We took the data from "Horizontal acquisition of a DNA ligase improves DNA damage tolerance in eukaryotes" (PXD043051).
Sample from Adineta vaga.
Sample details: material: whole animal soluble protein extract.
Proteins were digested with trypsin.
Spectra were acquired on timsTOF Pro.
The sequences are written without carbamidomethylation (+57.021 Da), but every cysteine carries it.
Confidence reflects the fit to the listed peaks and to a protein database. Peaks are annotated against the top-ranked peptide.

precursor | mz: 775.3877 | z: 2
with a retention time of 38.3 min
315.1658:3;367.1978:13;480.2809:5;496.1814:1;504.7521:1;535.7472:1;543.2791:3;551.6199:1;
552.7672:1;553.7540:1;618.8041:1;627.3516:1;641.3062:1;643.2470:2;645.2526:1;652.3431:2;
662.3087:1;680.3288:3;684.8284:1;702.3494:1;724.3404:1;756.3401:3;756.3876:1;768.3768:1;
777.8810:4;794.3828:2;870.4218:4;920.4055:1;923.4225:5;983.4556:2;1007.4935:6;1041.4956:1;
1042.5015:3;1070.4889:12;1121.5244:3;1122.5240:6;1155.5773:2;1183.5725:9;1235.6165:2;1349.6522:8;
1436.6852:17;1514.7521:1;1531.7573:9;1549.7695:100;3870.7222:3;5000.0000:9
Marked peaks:
- b3, 315.1658
- y3, 367.1978
- y4, 480.2809
- b9^2, 535.7472
- b5, 543.2791
- y5, 627.3516
- a6, 652.3431
- b6, 680.3288
- y6, 756.3876
- b7, 794.3828
- y7, 870.4218
- b8, 923.4225
- y8, 1007.4935
- b9, 1070.4889
- a10, 1155.5773
- b10, 1183.5725
- y10, 1235.6165
- y11, 1349.6522
- y12, 1436.6852
- prec, 1549.7695
Interpretation: LSNVEHNEFIYGK - very strong, 99%
Formula: C70H104N18O22; Precursor error: +2.3 ppm; Intensity explained: 76%; Bond coverage: 9 of 12; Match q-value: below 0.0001; Residues the ladder does not order: V4-E5, Y11-K13